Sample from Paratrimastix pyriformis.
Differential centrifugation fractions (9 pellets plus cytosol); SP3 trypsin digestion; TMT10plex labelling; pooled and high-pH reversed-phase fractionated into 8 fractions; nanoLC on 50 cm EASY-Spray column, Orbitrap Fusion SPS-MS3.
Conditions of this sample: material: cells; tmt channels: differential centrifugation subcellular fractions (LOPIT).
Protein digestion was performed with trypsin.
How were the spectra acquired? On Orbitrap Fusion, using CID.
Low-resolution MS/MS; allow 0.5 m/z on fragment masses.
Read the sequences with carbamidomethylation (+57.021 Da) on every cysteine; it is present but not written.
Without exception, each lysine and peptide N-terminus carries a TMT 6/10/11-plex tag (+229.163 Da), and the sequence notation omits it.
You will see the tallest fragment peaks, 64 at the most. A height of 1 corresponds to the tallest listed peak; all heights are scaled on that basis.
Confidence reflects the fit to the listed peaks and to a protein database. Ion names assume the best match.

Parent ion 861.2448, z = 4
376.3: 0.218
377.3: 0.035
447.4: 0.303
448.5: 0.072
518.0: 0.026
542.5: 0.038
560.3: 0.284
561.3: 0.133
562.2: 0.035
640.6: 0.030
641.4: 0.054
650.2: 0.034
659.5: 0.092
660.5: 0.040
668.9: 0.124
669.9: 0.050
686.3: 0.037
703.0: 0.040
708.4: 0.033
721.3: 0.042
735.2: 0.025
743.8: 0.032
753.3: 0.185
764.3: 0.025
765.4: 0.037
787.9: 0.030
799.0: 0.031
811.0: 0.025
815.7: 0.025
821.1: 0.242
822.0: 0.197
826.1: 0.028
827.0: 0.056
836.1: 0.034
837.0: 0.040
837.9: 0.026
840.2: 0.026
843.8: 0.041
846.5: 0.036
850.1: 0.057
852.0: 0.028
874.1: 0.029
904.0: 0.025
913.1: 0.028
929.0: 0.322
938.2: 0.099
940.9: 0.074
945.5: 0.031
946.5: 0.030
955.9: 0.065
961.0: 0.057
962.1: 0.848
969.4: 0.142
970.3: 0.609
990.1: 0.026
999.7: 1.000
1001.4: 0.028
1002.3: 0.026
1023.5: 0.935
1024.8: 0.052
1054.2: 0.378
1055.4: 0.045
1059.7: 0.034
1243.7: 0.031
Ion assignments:
- 376.3: y1
- 447.4: y2
- 560.3: y3
- 659.5: y4
- 668.9: y11^2+
- 765.4: b5
- 821.1: b13^2+
- 913.1: b15^2+
- 969.4: b16^2+
- 542.5: y3-18
- 377.3: y1 13C
- 448.5: y2 13C
- 561.3: y3 13C
- 660.5: y4 13C
Assignment: SHPVDLRPPLVSIPSIPAPASGSDYVLAK (prob. 0.99)
Formula: C152[13C]8H259N37[15N]2O44
Theoretical neutral mass: 3440.9437 Da
Share of listed intensity explained: 23%
Protein: Ras-related protein Rab-1A (PAPYR_11699, A0ABQ8U363)
Residues: 37-65
Taxon: Paratrimastix pyriformis